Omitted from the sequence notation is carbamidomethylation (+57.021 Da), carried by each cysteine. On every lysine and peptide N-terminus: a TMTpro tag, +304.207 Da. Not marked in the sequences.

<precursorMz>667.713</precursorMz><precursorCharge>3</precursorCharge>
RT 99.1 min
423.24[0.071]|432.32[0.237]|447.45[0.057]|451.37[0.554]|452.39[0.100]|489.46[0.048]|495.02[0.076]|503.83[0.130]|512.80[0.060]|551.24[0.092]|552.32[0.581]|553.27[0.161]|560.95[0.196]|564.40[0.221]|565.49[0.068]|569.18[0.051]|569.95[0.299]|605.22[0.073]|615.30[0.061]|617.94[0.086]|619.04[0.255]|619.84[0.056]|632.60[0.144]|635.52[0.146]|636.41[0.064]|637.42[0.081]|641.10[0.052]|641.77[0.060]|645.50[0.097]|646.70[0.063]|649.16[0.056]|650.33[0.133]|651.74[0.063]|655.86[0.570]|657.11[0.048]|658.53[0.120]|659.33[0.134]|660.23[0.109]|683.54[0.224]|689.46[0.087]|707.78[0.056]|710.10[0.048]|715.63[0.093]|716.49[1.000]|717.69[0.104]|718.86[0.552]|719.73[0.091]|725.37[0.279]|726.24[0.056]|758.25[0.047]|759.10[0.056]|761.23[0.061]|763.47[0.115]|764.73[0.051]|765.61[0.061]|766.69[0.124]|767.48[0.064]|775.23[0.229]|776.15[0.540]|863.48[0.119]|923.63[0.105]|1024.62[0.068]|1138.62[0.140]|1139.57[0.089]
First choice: QQQSFTNPTLTK (99%)
PTMs: only the fixed ones | Formula: C76[13C]14H147N19[15N]4O27 | Intensity explained: 48% | Backbone bonds with an ion: 6 of 11 | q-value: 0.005 | Taxon: Homo sapiens | Residues the ladder does not order: Q1-Q3, S4-F5, P8-L10
Annotated peaks:
423.24[0.071] unassigned|432.32[0.237] y5²⁺|447.45[0.057] unassigned|451.37[0.554] y1|452.39[0.100] y1 iso1|489.46[0.048] y6²⁺|495.02[0.076] unassigned|503.83[0.130] b6-H2O²⁺|512.80[0.060] b6²⁺|551.24[0.092] unassigned|552.32[0.581] y2|553.27[0.161] y2 iso1|560.95[0.196] unassigned|564.40[0.221] unassigned|565.49[0.068] unassigned|569.18[0.051] unassigned|569.95[0.299] b7²⁺|605.22[0.073] unassigned|615.30[0.061] unassigned|617.94[0.086] unassigned|619.04[0.255] unassigned|619.84[0.056] unassigned|632.60[0.144] unassigned|635.52[0.146] unassigned|636.41[0.064] unassigned|637.42[0.081] unassigned|641.10[0.052] unassigned|641.77[0.060] unassigned|645.50[0.097] unassigned|646.70[0.063] unassigned|649.16[0.056] unassigned|650.33[0.133] unassigned|651.74[0.063] unassigned|655.86[0.570] unassigned|657.11[0.048] y9²⁺|658.53[0.120] unassigned|659.33[0.134] unassigned|660.23[0.109] unassigned|683.54[0.224] unassigned|689.46[0.087] b3|707.78[0.056] unassigned|710.10[0.048] unassigned|715.63[0.093] unassigned|716.49[1.000] b10-H2O²⁺|717.69[0.104] unassigned|718.86[0.552] unassigned|719.73[0.091] unassigned|725.37[0.279] b10²⁺|726.24[0.056] unassigned|758.25[0.047] unassigned|759.10[0.056] unassigned|761.23[0.061] unassigned|763.47[0.115] unassigned|764.73[0.051] unassigned|765.61[0.061] unassigned|766.69[0.124] y4 or b11-H2O²⁺|767.48[0.064] unassigned|775.23[0.229] unassigned|776.15[0.540] b11²⁺|863.48[0.119] y5|923.63[0.105] b5|1024.62[0.068] b6|1138.62[0.140] b7|1139.57[0.089] b7 iso1

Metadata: Source organism: Homo sapiens. The sample: strain: HEK293A; material: cells; extract: streptavidin pulldown of biotinylated proteins; multiplexed conditions: Galphaq(Q209L)-TurboID, Galphaq(wild type)-TurboID, TurboID-CaaX control. Enzyme used for proteolysis: trypsin. Precursors were fragmented using CID; instrument: Orbitrap Fusion. Expect fragment mass errors of up to 0.5 m/z.